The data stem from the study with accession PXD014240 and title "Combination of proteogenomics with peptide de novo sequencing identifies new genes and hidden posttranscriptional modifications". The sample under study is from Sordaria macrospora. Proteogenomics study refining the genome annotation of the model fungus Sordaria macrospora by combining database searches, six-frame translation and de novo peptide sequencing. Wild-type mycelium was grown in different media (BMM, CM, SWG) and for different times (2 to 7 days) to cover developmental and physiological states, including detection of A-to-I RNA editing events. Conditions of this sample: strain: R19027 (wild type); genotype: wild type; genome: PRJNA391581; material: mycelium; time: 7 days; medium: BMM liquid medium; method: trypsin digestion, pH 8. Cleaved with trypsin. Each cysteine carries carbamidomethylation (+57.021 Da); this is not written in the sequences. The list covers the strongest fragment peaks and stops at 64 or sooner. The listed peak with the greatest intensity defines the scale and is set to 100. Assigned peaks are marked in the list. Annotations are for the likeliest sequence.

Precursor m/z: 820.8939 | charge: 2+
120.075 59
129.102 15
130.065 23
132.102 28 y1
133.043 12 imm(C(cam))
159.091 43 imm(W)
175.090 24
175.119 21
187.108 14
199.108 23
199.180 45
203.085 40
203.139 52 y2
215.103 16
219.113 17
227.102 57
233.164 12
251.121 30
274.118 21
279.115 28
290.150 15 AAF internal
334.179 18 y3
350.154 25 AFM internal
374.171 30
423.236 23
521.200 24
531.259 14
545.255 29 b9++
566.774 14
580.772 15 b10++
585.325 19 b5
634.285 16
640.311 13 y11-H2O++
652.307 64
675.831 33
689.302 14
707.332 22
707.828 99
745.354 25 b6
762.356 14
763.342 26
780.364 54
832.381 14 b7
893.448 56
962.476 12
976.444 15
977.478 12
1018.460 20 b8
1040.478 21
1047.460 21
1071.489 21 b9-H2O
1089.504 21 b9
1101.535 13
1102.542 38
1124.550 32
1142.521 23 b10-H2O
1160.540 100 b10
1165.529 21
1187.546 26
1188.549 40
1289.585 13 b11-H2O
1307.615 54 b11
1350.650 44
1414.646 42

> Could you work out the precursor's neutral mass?
1639.773 Da = 2 × (m/z − 1.00728).

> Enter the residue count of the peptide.
14 residues.

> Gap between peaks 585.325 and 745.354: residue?
The gap amounts to 160.029; the matching residue is cysteine (C) with carbamidomethylation at residue mass 160.031.

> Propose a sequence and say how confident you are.
IDDKLCSWAAFMAL, probability 0.99

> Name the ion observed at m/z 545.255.
That's b9++ at m/z 545.255, in other words the first 9 residues (IDDKLCSWA), charge 2+.

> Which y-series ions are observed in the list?
y1, y2 and y3.

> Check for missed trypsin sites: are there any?
Cleavage did not occur after K4; the total is 1.